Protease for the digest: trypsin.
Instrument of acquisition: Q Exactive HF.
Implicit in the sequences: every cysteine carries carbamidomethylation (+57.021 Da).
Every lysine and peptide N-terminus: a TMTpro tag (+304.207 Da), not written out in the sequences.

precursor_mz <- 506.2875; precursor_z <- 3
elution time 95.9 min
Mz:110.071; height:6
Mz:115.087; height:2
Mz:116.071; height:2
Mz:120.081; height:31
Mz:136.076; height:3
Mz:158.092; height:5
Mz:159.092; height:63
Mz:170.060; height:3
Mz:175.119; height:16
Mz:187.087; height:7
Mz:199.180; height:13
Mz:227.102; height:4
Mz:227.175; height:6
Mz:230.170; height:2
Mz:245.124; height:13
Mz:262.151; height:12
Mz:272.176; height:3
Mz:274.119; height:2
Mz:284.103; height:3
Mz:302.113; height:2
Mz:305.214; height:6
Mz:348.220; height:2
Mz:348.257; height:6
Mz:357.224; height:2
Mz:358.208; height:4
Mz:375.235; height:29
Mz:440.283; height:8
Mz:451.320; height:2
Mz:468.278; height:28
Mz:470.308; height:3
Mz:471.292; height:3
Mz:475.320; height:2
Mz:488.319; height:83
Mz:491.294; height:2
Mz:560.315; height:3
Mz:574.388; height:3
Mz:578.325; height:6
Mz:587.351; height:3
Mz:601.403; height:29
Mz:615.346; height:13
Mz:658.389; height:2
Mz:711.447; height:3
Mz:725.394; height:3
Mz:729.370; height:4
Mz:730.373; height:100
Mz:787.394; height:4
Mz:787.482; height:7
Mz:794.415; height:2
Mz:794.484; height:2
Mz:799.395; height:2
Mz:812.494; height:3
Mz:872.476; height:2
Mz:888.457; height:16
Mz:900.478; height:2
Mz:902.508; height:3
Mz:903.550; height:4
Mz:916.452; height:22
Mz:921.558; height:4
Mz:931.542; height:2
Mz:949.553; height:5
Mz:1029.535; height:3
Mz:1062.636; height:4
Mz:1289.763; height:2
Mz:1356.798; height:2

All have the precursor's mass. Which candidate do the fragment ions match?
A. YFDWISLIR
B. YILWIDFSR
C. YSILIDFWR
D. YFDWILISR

D, i.e. YFDWILISR. Number of matched b and y ions: 10 for A, 3 for B, 2 for C and 12 for D.

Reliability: high, 99%
Assigned peaks: b3 730.37 | y4 488.32 | W immonium 159.09 | F immonium 120.08 | y3 375.24 | y5 601.40 | b1 468.28 | b4 916.45 | y1 175.12 | a4 888.46 | int. IL-CO 199.18 | y2-NH3 245.12 | b2 615.35 | y2 262.15 | a1 440.28 | y6 787.48 | int. IL 227.18 | cleaved tag 305.21 | y1-NH3 158.09 | y3-NH3 358.21 | Y immonium 136.08 | a2 587.35 | y4-H2O 470.31 | y4-NH3 471.29 | y7 902.51 | b5 1029.54 | int. DW-CO 274.12 | y3-H2O 357.22 | int. DW 302.11